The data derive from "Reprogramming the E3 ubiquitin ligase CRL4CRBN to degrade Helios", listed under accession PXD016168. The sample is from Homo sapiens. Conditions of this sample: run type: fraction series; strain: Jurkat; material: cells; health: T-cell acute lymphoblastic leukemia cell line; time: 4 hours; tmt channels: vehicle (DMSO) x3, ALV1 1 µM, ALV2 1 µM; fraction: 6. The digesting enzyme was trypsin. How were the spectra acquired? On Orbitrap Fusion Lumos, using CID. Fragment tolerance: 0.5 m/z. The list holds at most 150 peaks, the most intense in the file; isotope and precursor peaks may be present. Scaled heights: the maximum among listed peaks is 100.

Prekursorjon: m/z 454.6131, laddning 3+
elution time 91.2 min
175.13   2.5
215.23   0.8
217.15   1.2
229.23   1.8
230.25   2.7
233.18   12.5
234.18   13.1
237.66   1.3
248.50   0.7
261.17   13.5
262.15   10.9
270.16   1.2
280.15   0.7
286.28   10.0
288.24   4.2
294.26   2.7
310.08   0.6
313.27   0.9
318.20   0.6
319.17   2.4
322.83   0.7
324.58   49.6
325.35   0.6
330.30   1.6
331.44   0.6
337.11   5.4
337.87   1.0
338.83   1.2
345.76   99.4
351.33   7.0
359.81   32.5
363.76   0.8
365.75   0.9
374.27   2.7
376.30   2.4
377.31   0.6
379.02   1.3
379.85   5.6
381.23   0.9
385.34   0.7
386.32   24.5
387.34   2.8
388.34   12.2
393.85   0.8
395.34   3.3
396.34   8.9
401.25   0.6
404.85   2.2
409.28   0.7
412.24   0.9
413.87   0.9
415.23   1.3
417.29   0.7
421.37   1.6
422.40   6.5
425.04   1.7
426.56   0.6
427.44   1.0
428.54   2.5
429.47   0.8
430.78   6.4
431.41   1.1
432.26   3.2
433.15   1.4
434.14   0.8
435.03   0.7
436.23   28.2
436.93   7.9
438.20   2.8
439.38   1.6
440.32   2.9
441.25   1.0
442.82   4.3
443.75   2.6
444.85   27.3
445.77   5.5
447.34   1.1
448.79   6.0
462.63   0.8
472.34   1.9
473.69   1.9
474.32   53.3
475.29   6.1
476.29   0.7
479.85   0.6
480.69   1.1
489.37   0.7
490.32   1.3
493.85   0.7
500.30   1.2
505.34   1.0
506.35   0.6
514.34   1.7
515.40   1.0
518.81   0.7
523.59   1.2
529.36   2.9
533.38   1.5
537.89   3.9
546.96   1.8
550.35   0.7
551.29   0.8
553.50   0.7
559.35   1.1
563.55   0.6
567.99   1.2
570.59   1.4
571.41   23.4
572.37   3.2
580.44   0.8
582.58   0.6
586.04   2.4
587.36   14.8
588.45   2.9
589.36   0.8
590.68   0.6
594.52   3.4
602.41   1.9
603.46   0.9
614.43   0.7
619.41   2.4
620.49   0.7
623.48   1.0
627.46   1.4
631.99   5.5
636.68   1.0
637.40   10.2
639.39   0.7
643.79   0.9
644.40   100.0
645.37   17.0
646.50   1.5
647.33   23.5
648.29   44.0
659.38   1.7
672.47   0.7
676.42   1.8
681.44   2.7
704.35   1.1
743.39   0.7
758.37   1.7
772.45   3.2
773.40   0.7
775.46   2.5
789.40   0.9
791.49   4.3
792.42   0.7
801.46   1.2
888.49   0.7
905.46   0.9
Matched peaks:
y1 +R 175.13
y2 +L 288.24
y3 +W 474.32
y4 +I 587.36
y4 2+ 294.26
y5 +G 644.40
y6 +F 791.49
y6 2+ 396.34
y8 2+ +K[TMT6plex]N 631.99
b3 +VK[TMT6plex]N 571.41
b3 2+ 286.28
b4 2+ +F 359.81
b5 +G 775.46
b5 2+ 388.34
b6 2+ +I 444.85
b7 2+ +W 537.89
b8 2+ +L 594.52
b2-NH3 440.32
b6-H2O 2+ or b6-NH3 2+ 436.23
b2-NH3 isotope 441.25
y3 isotope 475.29
b3 isotope 572.37
y4 isotope 588.45
y5 isotope 645.37
y6 isotope 792.42
Proposed sequence: VK[TMT6plex]NFGIWLR
Confidence: 99%
Chemical formula: C63[13C]4H105N16[15N]O13 | Precursor error: -0.6 ppm | Explained intensity: 43% | Source protein: Large ribosomal subunit protein eL20 (RPL18A, Q02543) | Residues: 75-83 | Protein's organism: Homo sapiens | Measured neutral mass: 1360.817 Da